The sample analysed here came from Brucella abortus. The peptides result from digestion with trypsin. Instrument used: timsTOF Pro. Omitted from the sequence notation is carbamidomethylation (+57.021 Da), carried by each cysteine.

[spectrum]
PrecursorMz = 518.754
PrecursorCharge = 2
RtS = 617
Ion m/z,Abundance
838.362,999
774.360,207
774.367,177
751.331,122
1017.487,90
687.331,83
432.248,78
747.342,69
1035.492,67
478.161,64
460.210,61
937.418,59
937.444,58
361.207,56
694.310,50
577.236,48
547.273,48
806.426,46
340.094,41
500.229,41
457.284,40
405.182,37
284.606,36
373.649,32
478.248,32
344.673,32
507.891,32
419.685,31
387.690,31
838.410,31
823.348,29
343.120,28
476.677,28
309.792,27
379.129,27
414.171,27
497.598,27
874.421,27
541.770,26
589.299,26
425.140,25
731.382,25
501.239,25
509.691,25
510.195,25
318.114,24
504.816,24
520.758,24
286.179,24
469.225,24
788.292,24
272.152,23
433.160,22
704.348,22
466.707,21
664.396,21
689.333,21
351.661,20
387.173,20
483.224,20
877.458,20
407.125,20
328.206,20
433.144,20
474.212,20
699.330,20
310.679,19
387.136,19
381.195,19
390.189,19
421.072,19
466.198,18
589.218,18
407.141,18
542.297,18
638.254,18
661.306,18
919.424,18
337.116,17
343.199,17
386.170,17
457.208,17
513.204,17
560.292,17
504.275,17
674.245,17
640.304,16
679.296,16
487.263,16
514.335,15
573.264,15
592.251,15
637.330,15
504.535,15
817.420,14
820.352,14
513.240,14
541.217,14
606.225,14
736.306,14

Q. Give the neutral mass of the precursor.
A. Computed: 1035.493 Da. Method: (m/z − 1.00728) × 2.

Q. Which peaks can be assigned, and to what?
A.
m/z 361.207: y3 +VDK
m/z 432.248: y4 +A
m/z 547.273: y5 +D
m/z 694.310: y6 +M(+15.99)
m/z 751.331: y7 +G
m/z 838.362: y8 +S
m/z 419.685: y8++
m/z 937.418: y9 +V
m/z 469.225: y9++
m/z 286.179: b3 +VVS
m/z 343.199: b4 +G
m/z 687.331: y7-CH4SO
m/z 774.367: y8-CH4SO
m/z 820.352: y8-H2O
m/z 919.424: y9-H2O
m/z 460.210: y9-H2O++
m/z 407.125: internal SGM(+15.99)D

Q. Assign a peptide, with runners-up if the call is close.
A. VVSGM(+15.99)DAVDK
Probability correct: 99%

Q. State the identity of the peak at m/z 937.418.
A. The identity of the m/z 937.418 peak is y9: the last 9 residues (VSGMDAVDK), charge 1+.

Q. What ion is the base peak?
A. m/z 838.362 corresponds to y8, i.e. the last 8 residues (SGMDAVDK), charge 1+.

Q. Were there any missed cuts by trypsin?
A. None were missed.